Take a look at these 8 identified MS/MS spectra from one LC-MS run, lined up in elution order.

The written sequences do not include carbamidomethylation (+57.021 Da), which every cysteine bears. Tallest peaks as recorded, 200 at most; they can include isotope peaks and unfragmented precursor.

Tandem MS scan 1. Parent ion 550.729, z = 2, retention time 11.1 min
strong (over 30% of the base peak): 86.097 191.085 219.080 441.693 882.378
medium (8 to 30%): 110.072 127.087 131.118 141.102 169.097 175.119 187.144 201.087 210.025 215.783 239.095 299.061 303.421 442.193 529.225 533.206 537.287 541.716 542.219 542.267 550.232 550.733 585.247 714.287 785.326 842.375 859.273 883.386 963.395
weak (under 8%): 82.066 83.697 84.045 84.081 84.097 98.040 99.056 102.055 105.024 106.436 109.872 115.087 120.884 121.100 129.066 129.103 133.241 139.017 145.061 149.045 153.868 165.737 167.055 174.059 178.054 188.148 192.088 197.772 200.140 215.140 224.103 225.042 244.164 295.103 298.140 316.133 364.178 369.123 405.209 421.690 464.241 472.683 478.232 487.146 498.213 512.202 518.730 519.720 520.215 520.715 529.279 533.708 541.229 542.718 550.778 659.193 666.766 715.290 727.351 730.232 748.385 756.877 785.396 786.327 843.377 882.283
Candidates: {"M[+15.9949]APAESYCR": "98%"}
Formula: C44H69N13O16S2
Monoisotopic mass: 1099.4427 Da
Observed mass: 1099.443 Da
Assignments: 84.05 = imm E-H2O | 102.06 = imm E | 141.10 = internal AP-CO | 169.10 = internal AP | 175.12 = y1 | 191.09 = a2 | 192.09 = a2 isotope | 201.09 = internal AE | 219.08 = b2 | 298.14 = internal PAE | 316.13 = b3 | 441.69 = y7 2+ | 442.19 = y7 2+ isotope | 498.21 = y3 | 518.73 = prec-CH4SO 2+ | 550.73 = prec 2+ | 585.25 = y4 | 714.29 = y5 | 715.29 = y5 isotope | 785.33 = y6 | 786.33 = y6 isotope | 882.38 = y7 | 883.39 = y7 isotope

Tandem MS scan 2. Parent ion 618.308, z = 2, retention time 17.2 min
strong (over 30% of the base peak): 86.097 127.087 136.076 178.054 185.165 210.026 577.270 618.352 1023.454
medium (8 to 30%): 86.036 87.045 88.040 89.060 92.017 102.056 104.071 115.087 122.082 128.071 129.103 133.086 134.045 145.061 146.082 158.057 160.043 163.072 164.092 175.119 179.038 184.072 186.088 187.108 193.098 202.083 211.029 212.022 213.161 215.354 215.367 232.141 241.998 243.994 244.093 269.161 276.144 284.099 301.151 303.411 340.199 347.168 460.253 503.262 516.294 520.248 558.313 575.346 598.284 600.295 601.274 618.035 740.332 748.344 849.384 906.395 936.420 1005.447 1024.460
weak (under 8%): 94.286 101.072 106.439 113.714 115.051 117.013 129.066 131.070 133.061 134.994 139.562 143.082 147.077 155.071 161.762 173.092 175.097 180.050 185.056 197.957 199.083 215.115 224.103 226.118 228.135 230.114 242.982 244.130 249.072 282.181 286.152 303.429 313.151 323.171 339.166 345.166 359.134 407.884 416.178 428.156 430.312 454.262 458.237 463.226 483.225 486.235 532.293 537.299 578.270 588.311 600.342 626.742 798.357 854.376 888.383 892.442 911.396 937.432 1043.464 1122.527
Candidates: {"IVSSTCQIDGR": "99%"}
Formula: C49H86N16O19S
Monoisotopic mass: 1234.5976 Da
Observed mass: 1234.601 Da
Assignments: 86.10 = imm L/I | 88.04 = imm D | 101.07 = imm Q | 175.12 = y1 | 185.17 = a2 | 213.16 = b2 | 215.12 = y2-NH3 | 232.14 = y2 | 282.18 = b3-H2O | 347.17 = y3 | 460.25 = y4 | 588.31 = y5 | 748.34 = y6 | 849.38 = y7 | 936.42 = y8 | 1005.45 = y9-H2O | 1023.45 = y9 | 1024.46 = y9 isotope | 1122.53 = y10

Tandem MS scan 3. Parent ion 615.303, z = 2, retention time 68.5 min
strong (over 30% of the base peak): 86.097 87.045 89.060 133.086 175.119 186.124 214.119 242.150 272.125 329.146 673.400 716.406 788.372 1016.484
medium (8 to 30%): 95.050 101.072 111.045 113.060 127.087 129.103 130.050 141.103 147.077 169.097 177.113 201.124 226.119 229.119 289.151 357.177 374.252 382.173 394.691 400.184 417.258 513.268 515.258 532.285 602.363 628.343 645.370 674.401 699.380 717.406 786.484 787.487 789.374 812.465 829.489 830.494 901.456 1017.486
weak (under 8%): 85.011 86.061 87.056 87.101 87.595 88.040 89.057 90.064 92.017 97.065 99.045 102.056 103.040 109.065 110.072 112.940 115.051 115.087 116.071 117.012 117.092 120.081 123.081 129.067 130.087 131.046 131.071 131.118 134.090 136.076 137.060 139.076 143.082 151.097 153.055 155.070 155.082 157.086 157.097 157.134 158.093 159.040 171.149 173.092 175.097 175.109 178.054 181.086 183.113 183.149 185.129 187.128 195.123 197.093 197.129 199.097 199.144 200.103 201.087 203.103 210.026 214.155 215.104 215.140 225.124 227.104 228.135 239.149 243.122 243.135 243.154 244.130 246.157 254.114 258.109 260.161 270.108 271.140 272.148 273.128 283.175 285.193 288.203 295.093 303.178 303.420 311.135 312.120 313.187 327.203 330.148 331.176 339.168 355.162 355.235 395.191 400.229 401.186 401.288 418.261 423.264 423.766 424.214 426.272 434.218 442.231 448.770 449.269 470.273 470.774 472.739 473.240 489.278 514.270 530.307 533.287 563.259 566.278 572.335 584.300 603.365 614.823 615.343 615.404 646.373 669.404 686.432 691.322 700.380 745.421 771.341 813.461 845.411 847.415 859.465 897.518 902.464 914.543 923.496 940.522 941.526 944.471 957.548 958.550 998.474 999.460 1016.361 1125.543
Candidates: {"NVDLPQEMQR": "99%"}
Formula: C50H84N16O18S
Monoisotopic mass: 1228.5870 Da
Observed mass: 1228.591 Da
Assignments: 86.10 = imm L/I | 87.06 = a1 | 87.10 = imm L/I isotope | 88.04 = imm D | 101.07 = imm Q | 102.06 = imm E | 158.09 = y1-NH3 | 175.12 = y1 | 186.12 = a2 | 187.13 = a2 isotope | 197.09 = b2-NH3 | 214.12 = b2 | 303.18 = y2 | 311.14 = b3-H2O | 312.12 = b3-NH3 | 329.15 = b3 | 330.15 = b3 isotope | 355.16 = internal PQE | 394.69 = y6 2+ | 395.19 = y6 2+ isotope | 434.22 = y3 | 442.23 = b4 | 563.26 = y4 | 691.32 = y5 | 771.34 = y6-NH3 | 788.37 = y6 | 789.37 = y6 isotope | 901.46 = y7 | 902.46 = y7 isotope | 998.47 = y8-H2O | 999.46 = y8-NH3 | 1016.48 = y8 | 1017.49 = y8 isotope

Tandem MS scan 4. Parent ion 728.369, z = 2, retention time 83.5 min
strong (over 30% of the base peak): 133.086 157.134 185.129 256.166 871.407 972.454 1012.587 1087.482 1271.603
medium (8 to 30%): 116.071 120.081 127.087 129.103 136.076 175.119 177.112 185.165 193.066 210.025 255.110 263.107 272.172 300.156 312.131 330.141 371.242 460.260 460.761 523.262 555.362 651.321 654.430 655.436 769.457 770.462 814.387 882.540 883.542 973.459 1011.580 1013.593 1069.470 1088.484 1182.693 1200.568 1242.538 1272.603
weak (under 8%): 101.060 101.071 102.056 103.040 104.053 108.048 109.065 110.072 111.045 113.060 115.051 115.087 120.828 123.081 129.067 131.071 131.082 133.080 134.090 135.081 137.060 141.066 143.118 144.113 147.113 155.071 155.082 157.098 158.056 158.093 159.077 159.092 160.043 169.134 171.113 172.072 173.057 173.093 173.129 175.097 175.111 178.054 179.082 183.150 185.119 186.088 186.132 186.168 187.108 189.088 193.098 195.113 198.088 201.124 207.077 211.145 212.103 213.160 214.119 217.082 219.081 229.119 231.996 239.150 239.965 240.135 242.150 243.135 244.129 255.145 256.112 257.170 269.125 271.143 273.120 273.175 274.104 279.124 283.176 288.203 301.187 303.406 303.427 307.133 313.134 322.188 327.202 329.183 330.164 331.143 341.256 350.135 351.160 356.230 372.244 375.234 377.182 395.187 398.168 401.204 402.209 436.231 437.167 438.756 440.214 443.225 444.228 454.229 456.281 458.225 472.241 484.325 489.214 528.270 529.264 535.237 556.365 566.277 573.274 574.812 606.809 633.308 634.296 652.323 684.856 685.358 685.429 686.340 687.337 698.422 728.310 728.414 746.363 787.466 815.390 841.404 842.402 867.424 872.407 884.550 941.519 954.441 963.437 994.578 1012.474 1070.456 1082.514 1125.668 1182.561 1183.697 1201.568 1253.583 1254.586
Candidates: {"AIAIDTGYQSNFR": "99%"}
Formula: C64H98N18O21
Monoisotopic mass: 1454.7154 Da
Observed mass: 1454.723 Da
Assignments: 101.07 = imm Q | 120.08 = imm F | 131.08 = internal TG-CO | 136.08 = imm Y | 141.07 = internal TG-H2O | 157.13 = a2 | 158.09 = y1-NH3 | 159.08 = internal TG | 175.12 = y1 | 185.13 = b2 | 186.13 = b2 isotope | 189.09 = internal DT-CO | 201.12 = internal ID-CO | 217.08 = internal DT | 229.12 = internal ID | 256.17 = b3 | 257.17 = b3 isotope | 274.10 = internal DTG | 300.16 = internal AID | 312.13 = internal QSN-H2O | 313.13 = internal QSN-H2O isotope | 322.19 = y2 | 330.14 = internal QSN | 330.16 = internal IDT | 331.14 = internal QSN isotope | 401.20 = internal AIDT | 436.23 = y3 | 437.17 = internal DTGY | 523.26 = y4 | 535.24 = y9-H2O 2+ | 633.31 = y5-H2O | 634.30 = y5-NH3 | 651.32 = y5 | 652.32 = y5 isotope | 814.39 = y6 | 815.39 = y6 isotope | 871.41 = y7 | 872.41 = y7 isotope | 954.44 = y8-H2O | 972.45 = y8 | 973.46 = y8 isotope | 1069.47 = y9-H2O | 1070.46 = y9-NH3 | 1087.48 = y9 | 1088.48 = y9 isotope | 1182.56 = y10-H2O | 1200.57 = y10 | 1201.57 = y10 isotope | 1253.58 = y11-H2O | 1254.59 = y11-H2O isotope | 1271.60 = y11 | 1272.60 = y11 isotope

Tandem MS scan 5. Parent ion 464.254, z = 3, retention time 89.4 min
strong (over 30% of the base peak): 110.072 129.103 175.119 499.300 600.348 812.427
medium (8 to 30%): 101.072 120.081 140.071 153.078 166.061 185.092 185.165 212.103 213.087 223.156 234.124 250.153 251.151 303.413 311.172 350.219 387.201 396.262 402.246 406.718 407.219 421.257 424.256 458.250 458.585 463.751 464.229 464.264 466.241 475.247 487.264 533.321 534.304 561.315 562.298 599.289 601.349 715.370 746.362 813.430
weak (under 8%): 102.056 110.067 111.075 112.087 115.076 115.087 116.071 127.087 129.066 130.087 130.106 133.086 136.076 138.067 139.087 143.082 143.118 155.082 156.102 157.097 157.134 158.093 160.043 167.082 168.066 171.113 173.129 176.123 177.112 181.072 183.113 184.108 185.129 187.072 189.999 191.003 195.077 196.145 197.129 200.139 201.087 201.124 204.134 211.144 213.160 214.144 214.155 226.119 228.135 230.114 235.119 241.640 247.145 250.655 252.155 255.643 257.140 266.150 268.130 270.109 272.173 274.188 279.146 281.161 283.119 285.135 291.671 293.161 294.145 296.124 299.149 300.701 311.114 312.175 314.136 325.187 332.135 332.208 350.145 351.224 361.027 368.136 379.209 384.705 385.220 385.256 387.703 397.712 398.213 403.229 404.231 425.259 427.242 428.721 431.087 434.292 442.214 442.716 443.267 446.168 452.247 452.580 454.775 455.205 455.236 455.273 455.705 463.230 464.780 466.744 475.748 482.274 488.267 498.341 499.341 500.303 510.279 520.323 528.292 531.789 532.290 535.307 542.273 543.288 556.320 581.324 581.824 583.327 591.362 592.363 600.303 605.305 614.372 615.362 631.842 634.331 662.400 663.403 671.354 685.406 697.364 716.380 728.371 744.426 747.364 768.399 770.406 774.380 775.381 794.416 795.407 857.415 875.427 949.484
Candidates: {"QTVIHPDTPQVR": "99%"}
Formula: C60H99N19O19
Monoisotopic mass: 1389.7365 Da
Observed mass: 1389.740 Da
Assignments: 101.07 = a1 | 110.07 = imm H | 111.08 = imm H isotope | 112.09 = imm R-NH3 | 158.09 = y1-NH3 | 173.13 = internal TV-CO | 175.12 = y1 | 176.12 = y1 isotope | 183.11 = internal TV-H2O | 185.17 = internal VI-CO | 200.14 = internal QV-CO | 201.12 = internal TV | 212.10 = b2-H2O | 213.09 = b2-NH3 | 213.16 = internal VI | 223.16 = internal IH-CO | 226.12 = internal PQ | 228.14 = internal QV | 230.11 = b2 | 235.12 = internal HP | 241.64 = y4-NH3 2+ | 250.15 = y4 2+ | 250.66 = y4 2+ isotope | 251.15 = internal IH | 252.16 = internal IH isotope | 274.19 = y2 | 281.16 = b5-H2O 2+ | 291.67 = y5-H2O 2+ | 296.12 = internal PDT-H2O | 311.17 = b3-H2O | 312.18 = b3-H2O isotope | 314.14 = internal PDT | 325.19 = internal PQV | 350.15 = internal HPD | 350.22 = internal VIH | 351.22 = internal VIH isotope | 385.22 = y3-NH3 | 387.20 = b7-H2O 2+ | 387.70 = b7-H2O 2+ isotope | 397.71 = y7-H2O 2+ | 398.21 = y7-H2O 2+ isotope | 402.25 = y3 | 406.72 = y7 2+ | 407.22 = y7 2+ isotope | 424.26 = b4-H2O | 425.26 = b4-H2O isotope | 458.25 = prec-H2O 3+ | 458.59 = prec-H2O 3+ isotope | 463.23 = internal IHPD | 466.24 = y8-H2O 2+ | 466.74 = y8-H2O 2+ isotope | 475.25 = y8 2+ | 475.75 = y8 2+ isotope | 482.27 = y4-NH3 | 499.30 = y4 | 500.30 = y4 isotope | 531.79 = y9 2+ | 532.29 = y9 2+ isotope | 561.32 = b5-H2O | 562.30 = b5-NH3 | 581.32 = y10 2+ | 581.82 = y10 2+ isotope | 583.33 = y5-NH3 | 600.30 = b11-NH3 2+ | 600.35 = y5 | 601.35 = y5 isotope | 631.84 = y11 2+ | 697.36 = y6-H2O | 715.37 = y6 | 716.38 = y6 isotope | 774.38 = b7-NH3 | 775.38 = b7-NH3 isotope | 794.42 = y7-H2O | 795.41 = y7-NH3 | 812.43 = y7 | 813.43 = y7 isotope | 875.43 = b8-NH3 | 949.48 = y8

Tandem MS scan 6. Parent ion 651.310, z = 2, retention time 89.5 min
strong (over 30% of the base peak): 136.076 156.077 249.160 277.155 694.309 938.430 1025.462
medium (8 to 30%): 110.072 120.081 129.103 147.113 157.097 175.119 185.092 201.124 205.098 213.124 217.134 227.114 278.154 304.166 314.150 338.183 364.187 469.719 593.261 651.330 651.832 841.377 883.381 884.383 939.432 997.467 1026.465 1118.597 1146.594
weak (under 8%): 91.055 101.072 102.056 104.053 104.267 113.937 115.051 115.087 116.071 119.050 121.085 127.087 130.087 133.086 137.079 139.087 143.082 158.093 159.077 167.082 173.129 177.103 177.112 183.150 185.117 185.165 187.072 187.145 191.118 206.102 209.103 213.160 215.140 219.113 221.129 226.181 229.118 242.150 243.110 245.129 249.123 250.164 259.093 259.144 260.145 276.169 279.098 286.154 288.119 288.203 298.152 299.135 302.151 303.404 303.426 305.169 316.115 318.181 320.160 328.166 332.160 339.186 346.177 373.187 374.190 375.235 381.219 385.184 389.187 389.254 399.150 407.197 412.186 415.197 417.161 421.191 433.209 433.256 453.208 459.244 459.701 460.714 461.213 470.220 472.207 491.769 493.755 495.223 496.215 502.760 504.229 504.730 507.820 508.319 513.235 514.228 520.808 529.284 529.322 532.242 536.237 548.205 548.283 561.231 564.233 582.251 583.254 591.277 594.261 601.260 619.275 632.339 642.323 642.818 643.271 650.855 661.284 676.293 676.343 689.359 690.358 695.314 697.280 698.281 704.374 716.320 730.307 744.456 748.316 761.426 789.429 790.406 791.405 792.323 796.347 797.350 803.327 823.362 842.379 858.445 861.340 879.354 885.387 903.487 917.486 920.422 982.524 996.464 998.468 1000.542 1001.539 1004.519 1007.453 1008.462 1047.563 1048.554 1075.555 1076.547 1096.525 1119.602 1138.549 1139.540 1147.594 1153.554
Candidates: {"YLSPFTGEEMK": "99%"}
Formula: C59H88N12O19S
Monoisotopic mass: 1300.6009 Da
Observed mass: 1300.605 Da
Assignments: 102.06 = imm E | 104.05 = imm M | 120.08 = imm F | 121.09 = imm F isotope | 129.10 = y1-H2O | 130.09 = y1-NH3 | 136.08 = imm Y | 137.08 = imm Y isotope | 147.11 = y1 | 157.10 = internal SP-CO | 159.08 = internal TG | 167.08 = internal SP-H2O | 173.13 = internal LS-CO | 185.09 = internal SP | 187.07 = internal GE | 201.12 = internal LS | 217.13 = internal PF-CO | 221.13 = internal FT-CO | 245.13 = internal PF | 249.12 = internal FT | 249.16 = a2 | 250.16 = a2 isotope | 259.09 = internal EE | 259.14 = b2-H2O | 260.15 = y2-H2O | 277.16 = b2 | 278.15 = y2 | 288.12 = internal TGE | 314.15 = internal SPF-H2O | 316.12 = internal GEE | 332.16 = internal SPF | 346.18 = b3-H2O | 364.19 = b3 | 389.19 = y3-H2O | 407.20 = y3 | 412.19 = y7-H2O 2+ | 417.16 = internal TGEE | 421.19 = y7 2+ | 433.21 = internal SPFT | 460.71 = y8-H2O 2+ | 461.21 = y8-H2O 2+ isotope | 469.72 = y8 2+ | 470.22 = y8 2+ isotope | 504.23 = y9-H2O 2+ | 504.73 = y9-H2O 2+ isotope | 513.24 = y9 2+ | 532.24 = internal PFTGE | 536.24 = y4 | 593.26 = y5 | 594.26 = y5 isotope | 661.28 = internal PFTGEE | 676.29 = y6-H2O | 694.31 = y6 | 695.31 = y6 isotope | 823.36 = y7-H2O | 841.38 = y7 | 842.38 = y7 isotope | 920.42 = y8-H2O | 938.43 = y8 | 939.43 = y8 isotope | 1007.45 = y9-H2O | 1008.46 = y9-H2O isotope | 1025.46 = y9 | 1026.47 = y9 isotope | 1138.55 = y10

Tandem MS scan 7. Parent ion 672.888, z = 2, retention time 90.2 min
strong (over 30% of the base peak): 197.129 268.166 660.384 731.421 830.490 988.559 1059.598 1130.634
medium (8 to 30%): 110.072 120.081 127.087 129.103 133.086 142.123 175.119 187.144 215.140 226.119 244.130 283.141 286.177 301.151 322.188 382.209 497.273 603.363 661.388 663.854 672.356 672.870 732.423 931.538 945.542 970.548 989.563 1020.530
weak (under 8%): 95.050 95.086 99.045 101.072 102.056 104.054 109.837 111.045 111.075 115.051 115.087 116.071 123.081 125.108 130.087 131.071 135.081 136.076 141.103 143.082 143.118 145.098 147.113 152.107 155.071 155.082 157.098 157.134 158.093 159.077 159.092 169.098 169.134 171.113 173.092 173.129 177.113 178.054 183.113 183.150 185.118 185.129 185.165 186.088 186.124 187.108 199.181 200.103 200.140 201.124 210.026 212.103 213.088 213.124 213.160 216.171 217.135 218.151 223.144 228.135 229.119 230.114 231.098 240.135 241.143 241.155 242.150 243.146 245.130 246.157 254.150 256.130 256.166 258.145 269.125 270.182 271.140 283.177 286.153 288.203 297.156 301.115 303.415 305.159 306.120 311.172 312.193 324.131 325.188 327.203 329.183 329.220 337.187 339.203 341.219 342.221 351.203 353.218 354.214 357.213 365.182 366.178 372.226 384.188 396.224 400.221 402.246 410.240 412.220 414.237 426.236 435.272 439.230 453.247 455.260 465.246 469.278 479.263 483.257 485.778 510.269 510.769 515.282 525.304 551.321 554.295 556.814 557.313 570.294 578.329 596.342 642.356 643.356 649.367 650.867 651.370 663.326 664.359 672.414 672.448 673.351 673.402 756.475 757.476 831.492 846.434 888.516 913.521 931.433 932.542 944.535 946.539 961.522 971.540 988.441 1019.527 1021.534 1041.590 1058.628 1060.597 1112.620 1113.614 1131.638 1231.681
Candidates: {"LTAAGTVAGPALFR": "99%"}
Formula: C61H101N17O17
Monoisotopic mass: 1343.7561 Da
Observed mass: 1343.761 Da
Assignments: 115.09 = internal AA-CO | 120.08 = imm F | 127.09 = internal GP-CO | 141.10 = internal PA-CO | 143.08 = internal AA | 143.12 = internal VA-CO | 145.10 = internal TA-CO | 155.08 = internal GP | 157.13 = internal AL-CO | 158.09 = y1-NH3 | 159.08 = internal GT | 169.10 = internal PA | 171.11 = internal VA | 173.09 = internal TA | 173.13 = internal TV-CO | 175.12 = y1 | 183.11 = internal TV-H2O | 185.13 = internal AL | 187.14 = a2 | 197.13 = b2-H2O | 200.10 = internal AAG | 201.12 = internal TV | 212.10 = internal AGT-H2O | 215.14 = b2 | 226.12 = internal AGP | 228.14 = internal VAG | 230.11 = internal AGT | 240.14 = internal GTV-H2O | 244.13 = internal TAA | 258.15 = internal GTV | 268.17 = b3-H2O | 286.18 = b3 | 297.16 = internal AGPA | 301.15 = internal TAAG | 305.16 = y2-NH3 | 322.19 = y2 | 325.19 = internal VAGP | 329.18 = internal AGTV | 329.22 = a4 | 339.20 = b4-H2O | 357.21 = b4 | 396.22 = b5-H2O | 414.24 = b5 | 435.27 = y3 | 485.78 = y10-H2O 2+ | 497.27 = b6-H2O | 515.28 = b6 | 556.81 = y12-H2O 2+ | 557.31 = y12-H2O 2+ isotope | 596.34 = b7-H2O | 603.36 = y5 | 643.36 = y6-NH3 | 660.38 = y6 | 661.39 = y6 isotope | 731.42 = y7 | 732.42 = y7 isotope | 830.49 = y8 | 831.49 = y8 isotope | 913.52 = y9-H2O | 931.54 = y9 | 932.54 = y9 isotope | 970.55 = y10-H2O | 988.56 = y10 | 989.56 = y10 isotope | 1041.59 = y11-H2O | 1059.60 = y11 | 1060.60 = y11 isotope | 1112.62 = y12-H2O | 1113.61 = y12-H2O isotope | 1130.63 = y12 | 1131.64 = y12 isotope | 1231.68 = y13

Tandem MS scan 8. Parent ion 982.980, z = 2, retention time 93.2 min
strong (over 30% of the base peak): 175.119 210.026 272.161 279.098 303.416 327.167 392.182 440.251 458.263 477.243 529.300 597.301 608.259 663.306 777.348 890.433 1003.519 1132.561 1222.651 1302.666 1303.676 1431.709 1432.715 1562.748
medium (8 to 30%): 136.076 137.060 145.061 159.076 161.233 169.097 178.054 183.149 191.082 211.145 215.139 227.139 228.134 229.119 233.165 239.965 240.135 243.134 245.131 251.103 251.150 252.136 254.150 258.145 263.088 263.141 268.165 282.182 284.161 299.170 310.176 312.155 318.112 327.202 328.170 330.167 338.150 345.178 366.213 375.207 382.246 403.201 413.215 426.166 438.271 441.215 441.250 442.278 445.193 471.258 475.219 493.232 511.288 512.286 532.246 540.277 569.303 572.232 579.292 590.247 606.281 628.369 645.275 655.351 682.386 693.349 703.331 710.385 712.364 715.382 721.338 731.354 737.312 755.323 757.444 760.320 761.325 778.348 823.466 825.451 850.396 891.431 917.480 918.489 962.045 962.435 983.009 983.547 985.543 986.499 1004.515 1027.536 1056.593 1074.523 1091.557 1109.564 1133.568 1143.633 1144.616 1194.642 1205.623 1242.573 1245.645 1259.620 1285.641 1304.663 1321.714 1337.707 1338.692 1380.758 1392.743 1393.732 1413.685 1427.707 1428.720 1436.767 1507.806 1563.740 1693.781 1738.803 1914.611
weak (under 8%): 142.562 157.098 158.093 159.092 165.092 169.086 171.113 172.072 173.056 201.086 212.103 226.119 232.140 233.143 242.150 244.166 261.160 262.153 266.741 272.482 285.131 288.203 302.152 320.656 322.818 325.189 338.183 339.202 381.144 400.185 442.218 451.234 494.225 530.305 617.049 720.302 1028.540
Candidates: {"TGLMMEGLELINGESQSR": "99%"}
Formula: C80H137N23O30S2
Monoisotopic mass: 1963.9343 Da
Observed mass: 1963.945 Da
Assignments: 158.09 = y1-NH3 | 159.08 = b2 | 175.12 = y1 | 244.17 = a3 | 254.15 = b3-H2O | 262.15 = y2 | 272.16 = b3 | 302.15 = internal GLM | 318.11 = internal MEG | 375.21 = a4 | 403.20 = b4 | 477.24 = y4 | 606.28 = y5 | 645.28 = b6-H2O | 663.31 = y6 | 720.30 = b7 | 760.32 = y7-NH3 | 761.33 = y7-NH3 isotope | 777.35 = y7 | 778.35 = y7 isotope | 890.43 = y8 | 891.43 = y8 isotope | 962.44 = b9 | 986.50 = y9-NH3 | 1003.52 = y9 | 1004.52 = y9 isotope | 1132.56 = y10 | 1133.57 = y10 isotope | 1245.65 = y11 | 1431.71 = y13 | 1432.72 = y13 isotope | 1562.75 = y14 | 1563.74 = y14 isotope | 1693.78 = y15

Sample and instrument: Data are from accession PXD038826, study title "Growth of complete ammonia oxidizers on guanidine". Biological source: Candidatus Nitrospira inopinata. Proteomics of the comammox bacterium Nitrospira inopinata grown on guanidine or ammonium as sole substrate. The design compares protein expression between the two substrate treatments, with replicate cultures. Proteolysis: trypsin. Fragment spectra were generated by HCD and measured on Q Exactive HF.